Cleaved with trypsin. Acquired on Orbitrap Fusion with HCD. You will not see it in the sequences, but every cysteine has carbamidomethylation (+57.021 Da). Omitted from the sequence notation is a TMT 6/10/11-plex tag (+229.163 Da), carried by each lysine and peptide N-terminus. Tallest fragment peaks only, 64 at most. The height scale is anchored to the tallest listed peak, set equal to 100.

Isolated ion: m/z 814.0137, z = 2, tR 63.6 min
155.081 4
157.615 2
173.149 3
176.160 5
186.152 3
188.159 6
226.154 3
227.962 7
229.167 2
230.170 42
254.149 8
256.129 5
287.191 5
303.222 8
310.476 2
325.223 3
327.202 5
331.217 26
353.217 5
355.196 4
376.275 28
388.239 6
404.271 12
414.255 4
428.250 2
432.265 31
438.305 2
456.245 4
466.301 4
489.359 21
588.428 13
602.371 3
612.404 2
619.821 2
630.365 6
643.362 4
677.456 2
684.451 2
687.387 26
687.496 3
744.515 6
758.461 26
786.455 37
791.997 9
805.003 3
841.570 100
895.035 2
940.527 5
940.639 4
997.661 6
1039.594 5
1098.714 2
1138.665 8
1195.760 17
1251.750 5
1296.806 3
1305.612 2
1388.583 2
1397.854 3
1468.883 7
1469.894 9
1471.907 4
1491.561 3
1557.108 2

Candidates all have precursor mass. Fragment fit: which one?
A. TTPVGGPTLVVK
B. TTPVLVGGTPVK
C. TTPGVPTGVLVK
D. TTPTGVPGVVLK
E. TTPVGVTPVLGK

TTPTGVPGVVLK, listed as D. Matched b and y ions: 9 for A, 7 for B, 12 for C, 20 for D and 7 for E.

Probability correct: 99%
Peaks accounted for:
376.28: y1
489.36: y2
588.43: y3
687.50: y4
744.52: y5
841.57: y6
940.64: y7
997.66: y8
1098.71: y9
1195.76: y10
1296.81: y11
331.22: b1
432.27: b2
630.37: b4
687.39: b5
786.46: b6
940.53: b8
1039.59: b9
1138.67: b10
1251.75: b11
414.26: b2-H2O
303.22: a1
404.27: a2
602.37: a4
758.46: a6
805.00: prec-H2O 2+
155.08: internal PG
254.15: internal GVP
256.13: internal PTG
353.22: internal VPGV
355.20: internal PTGV
466.30: internal PGVVL
230.17: whole tag